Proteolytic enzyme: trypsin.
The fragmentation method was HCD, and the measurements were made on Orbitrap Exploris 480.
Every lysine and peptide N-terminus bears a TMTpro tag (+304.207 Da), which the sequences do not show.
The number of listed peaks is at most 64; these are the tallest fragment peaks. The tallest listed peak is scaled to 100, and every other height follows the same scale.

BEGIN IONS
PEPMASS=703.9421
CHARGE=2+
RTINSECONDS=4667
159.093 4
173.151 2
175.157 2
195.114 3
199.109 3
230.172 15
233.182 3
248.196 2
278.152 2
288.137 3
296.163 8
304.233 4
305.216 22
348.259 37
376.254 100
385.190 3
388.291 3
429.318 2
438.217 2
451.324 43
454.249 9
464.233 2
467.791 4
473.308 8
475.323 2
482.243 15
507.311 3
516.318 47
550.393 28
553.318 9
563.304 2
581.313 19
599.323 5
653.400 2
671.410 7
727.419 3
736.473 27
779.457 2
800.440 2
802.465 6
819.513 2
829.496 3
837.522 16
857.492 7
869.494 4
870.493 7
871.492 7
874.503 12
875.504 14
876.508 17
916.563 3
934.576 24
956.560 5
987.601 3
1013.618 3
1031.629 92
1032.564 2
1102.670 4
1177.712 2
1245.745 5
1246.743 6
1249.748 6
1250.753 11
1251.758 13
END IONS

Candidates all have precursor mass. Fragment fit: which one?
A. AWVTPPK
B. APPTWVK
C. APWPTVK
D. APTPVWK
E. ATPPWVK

B

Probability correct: 99%
Ion assignments:
376.254 b1
1031.629 y6
516.318 y6(2+)
451.324 y1
348.259 a1
550.393 y2
736.473 y3
934.576 y5
305.216 cleaved tag
581.313 int(PPTWV)
837.522 y4
482.243 int(PPTW)
296.163 int(PPT)
473.308 b2
857.492 b5
671.410 b4
956.560 b6
159.093 Imm-W
467.791 y5(2+)
829.496 a5
385.190 int(PTW)
195.114 int(PP)
1013.618 y6-H2O
199.109 int(PT)
288.137 int(TW)
916.563 y5-H2O
507.311 y6-H2O(2+)
653.400 b4-H2O
278.152 int(PPT-H2O)
819.513 y4-H2O